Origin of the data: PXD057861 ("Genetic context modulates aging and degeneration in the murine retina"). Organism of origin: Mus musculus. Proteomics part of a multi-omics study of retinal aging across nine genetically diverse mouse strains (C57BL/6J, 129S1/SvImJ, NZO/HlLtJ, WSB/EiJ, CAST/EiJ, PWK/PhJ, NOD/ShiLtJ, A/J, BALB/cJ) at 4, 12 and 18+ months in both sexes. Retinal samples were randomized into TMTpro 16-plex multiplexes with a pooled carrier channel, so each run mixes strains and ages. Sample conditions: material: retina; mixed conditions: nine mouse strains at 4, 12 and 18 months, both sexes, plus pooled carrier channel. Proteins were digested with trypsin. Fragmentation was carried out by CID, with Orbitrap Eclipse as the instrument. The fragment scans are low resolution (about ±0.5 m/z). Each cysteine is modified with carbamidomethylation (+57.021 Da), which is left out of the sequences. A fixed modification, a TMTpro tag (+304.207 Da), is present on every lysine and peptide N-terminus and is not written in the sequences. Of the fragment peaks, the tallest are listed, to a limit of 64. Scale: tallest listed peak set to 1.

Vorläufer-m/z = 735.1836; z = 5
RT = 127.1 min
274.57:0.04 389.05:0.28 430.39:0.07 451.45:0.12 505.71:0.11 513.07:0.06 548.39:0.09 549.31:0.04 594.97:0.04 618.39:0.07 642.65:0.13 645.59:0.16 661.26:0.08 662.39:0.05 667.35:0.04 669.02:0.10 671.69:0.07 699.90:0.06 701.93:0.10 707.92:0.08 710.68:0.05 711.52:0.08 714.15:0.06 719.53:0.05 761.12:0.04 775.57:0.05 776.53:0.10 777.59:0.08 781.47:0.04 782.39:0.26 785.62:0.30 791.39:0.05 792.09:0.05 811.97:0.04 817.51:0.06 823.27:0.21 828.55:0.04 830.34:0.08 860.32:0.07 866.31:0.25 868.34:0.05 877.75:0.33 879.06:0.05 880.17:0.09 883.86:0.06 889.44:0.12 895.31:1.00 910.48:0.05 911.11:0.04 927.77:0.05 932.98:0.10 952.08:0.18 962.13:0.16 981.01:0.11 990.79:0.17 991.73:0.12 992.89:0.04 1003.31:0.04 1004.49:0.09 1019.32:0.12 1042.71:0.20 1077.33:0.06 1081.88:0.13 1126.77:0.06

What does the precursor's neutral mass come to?
3670.882 Da, calculated as (m/z − 1.00728) × 5.

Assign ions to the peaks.
451.45 y1
505.71 b2
513.07 y7²⁺
548.39 y2
549.31 y2 iso1
645.59 y3-NH3 or y9²⁺
707.92 y15³⁺
719.53 y4
877.75 b6
927.77 y6
990.79 b7
991.73 b7 iso1
1019.32 y24³⁺
1077.33 b16²⁺
1126.77 b17²⁺

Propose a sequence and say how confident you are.
TVLDSGISELMTHMWFVMHQPHAGNPK
Assignment confidence: very strong

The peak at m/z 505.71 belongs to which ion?
m/z 505.71 corresponds to b2, i.e. the first 2 residues (TV), charge 1+.

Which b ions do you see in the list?
b2, b6, b7, b16 and b17.

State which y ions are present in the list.
y1, y2, y4, y6, y7, y15 and y24.

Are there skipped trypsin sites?
No site was missed.